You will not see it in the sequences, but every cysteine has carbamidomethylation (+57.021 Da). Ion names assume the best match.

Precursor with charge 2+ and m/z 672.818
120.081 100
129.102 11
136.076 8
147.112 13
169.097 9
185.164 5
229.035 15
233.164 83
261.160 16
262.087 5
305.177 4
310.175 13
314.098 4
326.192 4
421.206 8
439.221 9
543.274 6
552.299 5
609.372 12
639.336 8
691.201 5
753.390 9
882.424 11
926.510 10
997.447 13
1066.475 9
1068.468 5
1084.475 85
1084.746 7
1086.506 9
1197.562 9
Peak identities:
y1	147.112
y2	310.175
y3	439.221
y4	552.299
y5	639.336
y7	882.424
y8	997.447
y9	1084.475
y10	1197.562
b2	261.160
y1-H2O	129.102
y3-H2O	421.206
y9-H2O	1066.475
a2	233.164
Imm-F	120.081
Imm-Y	136.076
First choice: FLSDENSLEYK
Conf.: secure
Not ruled out: none
Elemental formula: C60H89N13O22
Explained intensity: 79%
Source protein: SURP and G-patch domain-containing protein 2 (SUGP2, Q8IX01)
Location: 618-628
Residues the ladder does not order: E5-N6

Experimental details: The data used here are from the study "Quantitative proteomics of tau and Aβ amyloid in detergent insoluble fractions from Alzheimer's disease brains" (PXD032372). The sample originates from Homo sapiens. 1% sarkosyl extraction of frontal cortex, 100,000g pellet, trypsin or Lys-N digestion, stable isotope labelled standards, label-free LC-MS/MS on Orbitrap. Experimental condition: material: frontal cortex; clinical group: Alzheimer's disease. The proteins underwent trypsin digestion. Peptides were fragmented with HCD and the spectra were recorded on Orbitrap Eclipse.